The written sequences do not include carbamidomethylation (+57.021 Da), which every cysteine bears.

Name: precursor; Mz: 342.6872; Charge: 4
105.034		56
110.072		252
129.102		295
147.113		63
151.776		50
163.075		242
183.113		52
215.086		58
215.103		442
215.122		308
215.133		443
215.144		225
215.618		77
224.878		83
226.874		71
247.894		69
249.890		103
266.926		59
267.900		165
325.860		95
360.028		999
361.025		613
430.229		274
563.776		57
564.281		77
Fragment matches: y1-H2O = 129.102 | y4 = 430.229 | immonium H = 110.072 | y4²⁺ = 215.618 | y11²⁺+i = 564.281 | y1 = 147.113 | y11²⁺ = 563.776
Likeliest peptide: KLDGASHTKPGEK - fairly high, 90%
Molecular formula: C58H98N18O20
Calculated monoisotopic mass: 1366.7205 Da
Matched intensity: 21%
Backbone bonds with an ion: 3 of 12
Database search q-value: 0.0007
Protein's organism: Homo sapiens
Neutral mass: 1366.720 Da

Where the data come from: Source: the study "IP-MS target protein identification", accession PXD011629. Experimental condition: material: SDS-PAGE gel band of immunoprecipitate; treatment: immunoprecipitation with monoclonal antibody; extract: antibody pull-down, in-gel digest. Protein digestion was performed with trypsin. Which fragmentation method? HCD.